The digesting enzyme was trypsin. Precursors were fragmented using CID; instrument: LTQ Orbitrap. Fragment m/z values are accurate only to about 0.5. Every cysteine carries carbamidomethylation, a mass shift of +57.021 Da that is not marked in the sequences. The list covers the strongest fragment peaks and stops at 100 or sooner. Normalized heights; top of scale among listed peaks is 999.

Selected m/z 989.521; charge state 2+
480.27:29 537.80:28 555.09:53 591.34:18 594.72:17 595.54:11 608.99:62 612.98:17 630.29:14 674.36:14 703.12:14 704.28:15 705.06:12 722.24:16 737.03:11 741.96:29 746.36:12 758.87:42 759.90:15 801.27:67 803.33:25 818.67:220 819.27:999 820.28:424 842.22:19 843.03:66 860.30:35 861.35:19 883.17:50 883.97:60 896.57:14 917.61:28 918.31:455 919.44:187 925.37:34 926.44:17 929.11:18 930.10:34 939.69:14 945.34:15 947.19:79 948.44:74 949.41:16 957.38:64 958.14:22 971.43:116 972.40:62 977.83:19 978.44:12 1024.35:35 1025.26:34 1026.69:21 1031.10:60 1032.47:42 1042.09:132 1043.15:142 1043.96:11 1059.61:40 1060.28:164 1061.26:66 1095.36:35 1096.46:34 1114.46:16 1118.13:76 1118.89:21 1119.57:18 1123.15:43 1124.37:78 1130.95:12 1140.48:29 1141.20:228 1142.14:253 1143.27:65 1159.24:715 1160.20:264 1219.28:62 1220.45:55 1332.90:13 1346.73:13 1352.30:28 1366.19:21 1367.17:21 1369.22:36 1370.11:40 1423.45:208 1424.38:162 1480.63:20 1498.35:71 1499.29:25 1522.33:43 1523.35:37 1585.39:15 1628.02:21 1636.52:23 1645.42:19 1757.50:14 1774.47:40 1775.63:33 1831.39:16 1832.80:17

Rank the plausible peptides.
1. VLENVGM[+15.9949]TSIVPIEFEGK (prob. 99%)

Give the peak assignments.
b5 (555.09); y5 (608.99); b7-NH3 (741.96); y7-H2O (801.27); y15++ (818.67); y7 (819.27); y7 isotope (820.28); b8-NH3 (843.03); b8 (860.30); b8 isotope (861.35); y16++ (883.17); y8 (918.31); y8 isotope (919.44); b9-NH3 (930.10); b9 (947.19); b10-H2O (1042.09); b10-NH3 (1043.15); b10-NH3 isotope (1043.96); b10 (1060.28); b10 isotope (1061.26); b11-H2O (1141.20); b11 (1159.24); b11 isotope (1160.20); y11 (1219.28); y11 isotope (1220.45); y13 (1423.45); y13 isotope (1424.38); y15 (1636.52); b16 (1774.47); b16 isotope (1775.63)

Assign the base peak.
Identity of m/z 819.27: y7 - the last 7 residues (PIEFEGK), charge 1+.

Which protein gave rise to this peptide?
Carboxynorspermidine dehydrogenase (C8U37_12522, A0A2T5IAU4), residues 266 to 283.

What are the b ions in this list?
b5, b8, b9, b10, b11 and b16.

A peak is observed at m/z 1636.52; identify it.
The identity of the m/z 1636.52 peak is y15: the last 15 residues (NVGMTSIVPIEFEGK), charge 1+.